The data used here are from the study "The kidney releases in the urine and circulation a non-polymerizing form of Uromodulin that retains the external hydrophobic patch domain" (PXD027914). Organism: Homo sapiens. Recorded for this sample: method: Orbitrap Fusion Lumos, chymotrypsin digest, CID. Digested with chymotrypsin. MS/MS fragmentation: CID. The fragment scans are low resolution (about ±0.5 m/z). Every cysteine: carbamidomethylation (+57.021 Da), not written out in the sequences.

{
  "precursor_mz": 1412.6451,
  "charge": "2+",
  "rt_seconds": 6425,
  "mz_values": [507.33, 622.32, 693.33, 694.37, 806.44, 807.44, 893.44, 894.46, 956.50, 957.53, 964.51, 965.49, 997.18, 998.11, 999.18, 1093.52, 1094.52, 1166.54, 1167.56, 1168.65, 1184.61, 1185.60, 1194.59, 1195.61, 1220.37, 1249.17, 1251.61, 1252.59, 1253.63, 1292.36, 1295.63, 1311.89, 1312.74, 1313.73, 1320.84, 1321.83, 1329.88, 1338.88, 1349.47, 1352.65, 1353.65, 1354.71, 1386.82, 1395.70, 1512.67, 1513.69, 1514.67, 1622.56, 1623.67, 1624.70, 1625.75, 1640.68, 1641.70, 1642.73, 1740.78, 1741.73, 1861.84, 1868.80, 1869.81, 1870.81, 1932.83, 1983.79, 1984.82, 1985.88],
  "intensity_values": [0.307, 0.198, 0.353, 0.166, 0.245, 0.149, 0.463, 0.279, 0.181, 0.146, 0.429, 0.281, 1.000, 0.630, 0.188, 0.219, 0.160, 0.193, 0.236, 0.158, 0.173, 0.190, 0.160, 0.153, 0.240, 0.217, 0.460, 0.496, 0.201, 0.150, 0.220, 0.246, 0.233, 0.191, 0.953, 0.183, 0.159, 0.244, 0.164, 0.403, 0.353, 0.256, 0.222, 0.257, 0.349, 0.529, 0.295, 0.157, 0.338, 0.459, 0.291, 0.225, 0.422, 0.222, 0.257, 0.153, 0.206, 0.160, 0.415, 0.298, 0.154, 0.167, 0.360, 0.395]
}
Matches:
1. GQGSGPIMLDEVQCTGTEASLADCKSL - high
Mods: only the fixed ones
Monoisotopic mass: 2823.2725 Da
Error: +1.1 ppm
Matched intensity: 39%
Cleavages seen: 14 of 26
From protein: Galectin-3-binding protein (LGALS3BP, Q08380)
Residues: 80-106
Stretches of unproven order: G1-L9, E11-V12, C24-L27
Fragment ions:
y4+ 507.33
y5+ 622.32
y6+ 693.33
y7+ 806.44
y8+ 893.44
y9+ 964.51
y10+ 1093.52
y11+ 1194.59
y12+ 1251.61
y13+ 1352.65
y14+ 1512.67
y15+ 1640.68
y17+ 1868.80
y18+ 1983.79
b10+ 956.50
b12+ 1184.61
y15-NH3+ 1623.67
b12-H2O+ 1166.54
b12-NH3+ 1167.56
b13-NH3+ 1295.63
y6+ isotope 694.37
y7+ isotope 807.44
y8+ isotope 894.46
y9+ isotope 965.49
y10+ isotope 1094.52
b12-NH3+ isotope 1168.65
y11+ isotope 1195.61
y13+ isotope 1353.65